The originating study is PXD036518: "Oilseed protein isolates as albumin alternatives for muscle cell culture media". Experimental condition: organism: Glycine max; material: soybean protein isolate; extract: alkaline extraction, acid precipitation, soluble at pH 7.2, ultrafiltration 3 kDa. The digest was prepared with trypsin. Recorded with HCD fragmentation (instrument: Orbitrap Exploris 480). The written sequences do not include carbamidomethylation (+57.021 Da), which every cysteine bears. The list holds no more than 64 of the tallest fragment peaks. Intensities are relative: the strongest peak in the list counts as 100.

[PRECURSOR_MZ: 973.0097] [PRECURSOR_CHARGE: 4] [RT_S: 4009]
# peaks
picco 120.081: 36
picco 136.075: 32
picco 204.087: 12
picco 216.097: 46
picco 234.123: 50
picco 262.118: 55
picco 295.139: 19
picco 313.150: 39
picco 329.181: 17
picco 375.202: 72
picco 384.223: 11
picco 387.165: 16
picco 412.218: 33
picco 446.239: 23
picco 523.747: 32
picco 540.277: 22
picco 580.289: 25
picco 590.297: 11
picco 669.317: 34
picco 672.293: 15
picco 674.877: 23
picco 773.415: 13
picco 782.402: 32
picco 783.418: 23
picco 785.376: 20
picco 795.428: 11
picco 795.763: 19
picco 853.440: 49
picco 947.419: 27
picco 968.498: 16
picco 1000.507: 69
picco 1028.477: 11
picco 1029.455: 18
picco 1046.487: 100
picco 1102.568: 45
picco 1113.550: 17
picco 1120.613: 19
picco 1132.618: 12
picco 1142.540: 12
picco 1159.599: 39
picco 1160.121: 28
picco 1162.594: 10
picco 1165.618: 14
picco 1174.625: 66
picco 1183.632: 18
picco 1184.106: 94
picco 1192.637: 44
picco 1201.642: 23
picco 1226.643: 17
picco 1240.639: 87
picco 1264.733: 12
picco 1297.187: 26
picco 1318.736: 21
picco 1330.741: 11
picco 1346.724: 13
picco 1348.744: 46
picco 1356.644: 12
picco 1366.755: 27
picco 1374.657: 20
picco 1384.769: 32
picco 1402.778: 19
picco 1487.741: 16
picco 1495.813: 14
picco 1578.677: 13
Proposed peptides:
- NFLAGSQDNVISQIPSQVQELAFPGSAQAVEK[Hex]LLK (tentative)
Measured neutral mass: 3888.010 Da
Ion assignments:
1402.778: y12+
1201.642: y21++
262.118: b2+
375.202: b3+
446.239: b4+
590.297: b6+
947.419: b9+
1046.487: b10+
1374.657: b13+
1487.741: b14+
1384.769: y12-H2O+
1192.637: y21-H2O++
1028.477: b10-H2O+
1029.455: b10-NH3+
1142.540: b11-NH3+
1356.644: b13-H2O+
234.123: a2+
968.498: parent-H2O++++
216.097: internal AGS
295.139: internal PSQ-H2O
313.150: internal PSQ
329.181: internal ISQ
412.218: internal PSQV
540.277: internal PSQVQ
669.317: internal PSQVQE
120.081: immonium F